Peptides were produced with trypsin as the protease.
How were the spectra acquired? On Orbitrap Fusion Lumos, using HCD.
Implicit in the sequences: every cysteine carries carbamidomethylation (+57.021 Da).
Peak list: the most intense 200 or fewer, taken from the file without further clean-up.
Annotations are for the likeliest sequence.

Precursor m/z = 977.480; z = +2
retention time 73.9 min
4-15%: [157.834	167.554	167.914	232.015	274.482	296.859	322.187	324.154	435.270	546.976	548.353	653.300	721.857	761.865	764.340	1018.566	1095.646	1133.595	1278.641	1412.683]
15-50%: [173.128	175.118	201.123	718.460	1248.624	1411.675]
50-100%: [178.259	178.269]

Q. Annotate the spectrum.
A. y1 +R 175.12, y2 +F 322.19, y3 +L 435.27, y4 +I 548.35, y6 +GI 718.46, y9 +NGE 1018.57, y10 +D 1133.60, y11 +D 1248.62, y12 +Y 1411.68, b2 +SL 201.12, y13-18^2 761.87, a2 173.13, y12 13C 1412.68

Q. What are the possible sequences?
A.
1. SLVNEYDDNGEGIILFR (0.99)